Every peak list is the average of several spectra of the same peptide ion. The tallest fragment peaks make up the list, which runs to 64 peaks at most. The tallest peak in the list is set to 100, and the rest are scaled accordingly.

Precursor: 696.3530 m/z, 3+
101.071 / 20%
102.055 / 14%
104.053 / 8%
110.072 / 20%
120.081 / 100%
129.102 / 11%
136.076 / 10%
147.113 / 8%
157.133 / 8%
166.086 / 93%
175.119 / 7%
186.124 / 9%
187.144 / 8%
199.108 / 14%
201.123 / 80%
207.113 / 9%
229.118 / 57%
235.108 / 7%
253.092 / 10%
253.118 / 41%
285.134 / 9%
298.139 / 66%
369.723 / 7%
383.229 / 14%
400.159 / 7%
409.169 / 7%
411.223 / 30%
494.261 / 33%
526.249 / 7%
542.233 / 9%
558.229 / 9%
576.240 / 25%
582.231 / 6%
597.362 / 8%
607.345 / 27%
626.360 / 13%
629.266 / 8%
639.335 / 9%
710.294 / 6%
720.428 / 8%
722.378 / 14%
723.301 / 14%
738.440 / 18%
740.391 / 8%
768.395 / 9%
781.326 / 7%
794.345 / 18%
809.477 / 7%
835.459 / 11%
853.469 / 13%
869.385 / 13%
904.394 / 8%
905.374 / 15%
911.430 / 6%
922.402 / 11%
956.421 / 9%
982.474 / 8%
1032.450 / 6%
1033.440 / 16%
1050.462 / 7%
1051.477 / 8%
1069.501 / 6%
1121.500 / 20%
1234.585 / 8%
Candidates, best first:
1. VEPEALTLLAQQAFHDASF 99%
Modifications: none
Calculated monoisotopic mass: 2086.0371 Da
Protein: Fumarate hydratase class I, anaerobic (fumB, P14407)
Position in protein: 42-60
Taxon: Escherichia coli
Marked peaks: 166.086 y1; 253.118 y2; 576.240 y5; 794.345 y7; 922.402 y8; 1050.462 y9; 1121.500 y10; 1234.585 y11; 229.118 b2; 526.249 b5; 639.335 b6; 853.469 b8; 235.108 y2-H2O; 558.229 y5-H2O; 904.394 y8-H2O; 905.374 y8-NH3; 1032.450 y9-H2O; 1033.440 y9-NH3; 722.378 b7-H2O; 835.459 b8-H2O; 201.123 a2; 253.092 int. HD; 285.134 int. FH; 298.139 int. PEA; 400.159 int. FHD; 411.223 int. PEAL; 101.071 immonium Q; 102.055 immonium E; 110.072 immonium H; 120.081 immonium F; 1051.477 y9 13C

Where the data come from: The analysed material came from Escherichia coli. Ions fragmented via HCD.